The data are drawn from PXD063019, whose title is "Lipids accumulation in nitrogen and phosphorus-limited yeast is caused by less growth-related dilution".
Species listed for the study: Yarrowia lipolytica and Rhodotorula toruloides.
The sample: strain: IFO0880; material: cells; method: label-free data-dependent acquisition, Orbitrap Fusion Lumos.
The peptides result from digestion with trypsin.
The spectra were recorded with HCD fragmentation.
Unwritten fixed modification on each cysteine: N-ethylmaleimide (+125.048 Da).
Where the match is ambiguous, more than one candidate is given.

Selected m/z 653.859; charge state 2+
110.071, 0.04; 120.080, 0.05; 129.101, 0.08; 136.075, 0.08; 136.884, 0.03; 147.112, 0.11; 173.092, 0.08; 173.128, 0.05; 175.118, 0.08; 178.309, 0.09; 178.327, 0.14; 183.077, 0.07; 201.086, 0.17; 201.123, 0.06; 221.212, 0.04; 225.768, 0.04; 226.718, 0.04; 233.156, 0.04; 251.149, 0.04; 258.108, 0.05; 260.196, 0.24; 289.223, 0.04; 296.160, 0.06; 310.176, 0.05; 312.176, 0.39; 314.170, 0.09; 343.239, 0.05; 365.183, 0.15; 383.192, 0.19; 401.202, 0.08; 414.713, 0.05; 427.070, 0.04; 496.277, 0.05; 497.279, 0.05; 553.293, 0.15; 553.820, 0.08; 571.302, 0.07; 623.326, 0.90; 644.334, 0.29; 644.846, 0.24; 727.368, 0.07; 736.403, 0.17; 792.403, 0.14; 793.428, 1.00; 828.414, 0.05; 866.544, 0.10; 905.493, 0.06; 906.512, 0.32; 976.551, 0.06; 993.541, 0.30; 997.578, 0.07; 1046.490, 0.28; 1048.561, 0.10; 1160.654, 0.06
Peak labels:
175.118  y1
312.176  y2
623.326  y5
736.403  y6
793.428  y7
906.512  y8
993.541  y9
497.279  y9++
553.820  y10++
201.086  b2
314.170  b3
401.202  b4
571.302  b6
183.077  b2-H2O
296.160  b3-H2O
383.192  b4-H2O
496.277  b5-H2O
553.293  b6-H2O
173.092  a2
644.846  precursor-H2O++
173.128  internal-LS-CO
201.123  internal-LS
110.071  imm(H)
Possible identities: {"EALSIGIPVDHR": 0.99}
Modifications: none
Theoretical neutral mass: 1305.7041 Da
Intensity explained: 63%
Bonds covered: 8 of 11
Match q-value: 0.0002
Residues the ladder does not order: E1-A2, P8-D10